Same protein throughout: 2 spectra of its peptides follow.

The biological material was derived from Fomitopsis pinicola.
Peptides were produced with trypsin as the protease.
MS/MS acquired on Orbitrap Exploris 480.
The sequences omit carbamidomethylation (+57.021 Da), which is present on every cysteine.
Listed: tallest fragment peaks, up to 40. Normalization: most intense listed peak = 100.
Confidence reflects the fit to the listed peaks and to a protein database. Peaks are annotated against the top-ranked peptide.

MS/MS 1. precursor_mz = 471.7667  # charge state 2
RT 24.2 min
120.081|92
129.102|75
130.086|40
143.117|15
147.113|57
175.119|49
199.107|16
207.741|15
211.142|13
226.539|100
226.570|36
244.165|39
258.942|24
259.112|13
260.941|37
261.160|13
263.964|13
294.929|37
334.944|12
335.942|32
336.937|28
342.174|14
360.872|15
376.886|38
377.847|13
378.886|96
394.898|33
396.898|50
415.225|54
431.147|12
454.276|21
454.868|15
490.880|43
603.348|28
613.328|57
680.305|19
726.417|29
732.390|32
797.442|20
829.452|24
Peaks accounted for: y1 +K 147.113, y2 +N 261.160, y6 603.348, y7 +E 732.390, y8^2 +P 415.225, b2 +LP 211.142, y1-H2O 129.102, y1-NH3 130.086
Sequences that fit:
1. LPETLAGNK - 95%

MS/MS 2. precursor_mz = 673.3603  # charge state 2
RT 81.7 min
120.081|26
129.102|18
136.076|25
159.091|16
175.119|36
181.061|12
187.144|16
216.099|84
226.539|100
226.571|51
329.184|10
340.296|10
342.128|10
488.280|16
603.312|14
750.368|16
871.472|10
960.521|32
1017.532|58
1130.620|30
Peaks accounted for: y1 +R 175.119, y4 +VVD 488.280, y5 +D 603.312, y6 +F 750.368, y8 +PL 960.521, y9 +G 1017.532, y10 +L 1130.620, b2 +SQ 216.099, b3 +L 329.184, imm(F) 120.081
Sequences that fit:
1. SQLGPLFDVVDR - 99%

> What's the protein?
Uncharacterized protein (FOMPIDRAFT_97285, S8ECV4, Fomitopsis schrenkii).